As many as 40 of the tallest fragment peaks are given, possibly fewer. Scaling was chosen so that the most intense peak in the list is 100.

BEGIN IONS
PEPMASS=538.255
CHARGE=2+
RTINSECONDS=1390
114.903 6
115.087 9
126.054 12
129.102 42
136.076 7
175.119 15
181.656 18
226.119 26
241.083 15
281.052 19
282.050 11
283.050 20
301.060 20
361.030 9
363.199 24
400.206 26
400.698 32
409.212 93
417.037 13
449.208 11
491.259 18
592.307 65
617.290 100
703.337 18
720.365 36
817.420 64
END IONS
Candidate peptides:
  [Acetyl]-TDPQTQSTR, probability 0.99
Mods: acetylation on the N-terminus
Chemical formula: C42H70N14O19
Calculated mass: 1074.4942 Da
Matched intensity: 59%
Bond coverage: 6 of 8
Order not fixed by the main ion series: T1-D2, S7-T8
Marked peaks:
  175.119 y1+
  363.199 y3+
  491.259 y4+
  592.307 y5+
  720.365 y6+
  817.420 y7+
  409.212 y7++
  703.337 y6-NH3+
  400.206 y7-H2O++
  400.698 y7-NH3++
  241.083 b2-H2O+
  226.119 int PQ

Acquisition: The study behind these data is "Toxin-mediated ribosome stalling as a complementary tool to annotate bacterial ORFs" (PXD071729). The sample was obtained from Mycobacterium tuberculosis H37Rv. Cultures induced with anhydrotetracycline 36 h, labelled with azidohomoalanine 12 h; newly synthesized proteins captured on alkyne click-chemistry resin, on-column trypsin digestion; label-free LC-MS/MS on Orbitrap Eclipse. The peptides come from proteins digested with trypsin. Analysis was carried out on Orbitrap Eclipse.